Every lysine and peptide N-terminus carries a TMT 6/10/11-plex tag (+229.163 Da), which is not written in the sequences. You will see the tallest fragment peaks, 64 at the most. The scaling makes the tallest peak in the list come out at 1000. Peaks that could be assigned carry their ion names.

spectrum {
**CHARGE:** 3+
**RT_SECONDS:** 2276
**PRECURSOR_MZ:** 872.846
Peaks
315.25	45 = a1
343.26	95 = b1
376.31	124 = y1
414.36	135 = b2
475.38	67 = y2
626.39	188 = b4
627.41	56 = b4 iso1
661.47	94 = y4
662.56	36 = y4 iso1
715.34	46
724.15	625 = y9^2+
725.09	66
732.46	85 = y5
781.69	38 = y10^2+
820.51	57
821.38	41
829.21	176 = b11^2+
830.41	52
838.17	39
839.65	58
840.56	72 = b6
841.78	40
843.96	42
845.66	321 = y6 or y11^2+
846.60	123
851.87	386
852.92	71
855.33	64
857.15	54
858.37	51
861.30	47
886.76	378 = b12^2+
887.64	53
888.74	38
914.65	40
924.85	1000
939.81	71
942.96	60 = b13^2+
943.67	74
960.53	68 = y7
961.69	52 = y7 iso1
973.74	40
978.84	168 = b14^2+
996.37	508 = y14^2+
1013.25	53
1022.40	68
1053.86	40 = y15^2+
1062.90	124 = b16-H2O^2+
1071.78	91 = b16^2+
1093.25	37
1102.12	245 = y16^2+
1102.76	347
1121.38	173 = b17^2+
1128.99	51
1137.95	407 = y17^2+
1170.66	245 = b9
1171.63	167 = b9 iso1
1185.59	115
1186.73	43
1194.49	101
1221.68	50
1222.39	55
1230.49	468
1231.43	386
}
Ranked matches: {"IAPDLTSQDKEDIASVVK": "99%"}
Elemental formula: C107[13C]12H201N24[15N]3O37; Theoretical neutral mass: 2615.4990 Da; Backbone bonds with an ion: 13 of 17; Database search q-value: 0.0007; Protein's organism: Homo sapiens; Order not fixed by the main ion series: L5-T6, S7-Q8, K10-E11, S15-V16

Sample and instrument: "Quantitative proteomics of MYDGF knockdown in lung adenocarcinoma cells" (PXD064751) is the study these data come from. Sample organism: Homo sapiens. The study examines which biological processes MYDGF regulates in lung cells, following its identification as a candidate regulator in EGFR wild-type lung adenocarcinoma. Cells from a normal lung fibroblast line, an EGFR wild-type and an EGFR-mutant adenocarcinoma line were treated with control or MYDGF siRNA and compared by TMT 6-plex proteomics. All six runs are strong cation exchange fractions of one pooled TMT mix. Proteins were proteolysed with trypsin. Measured on Orbitrap Fusion Lumos (CID). MS2 resolution: low (0.5 m/z tolerance).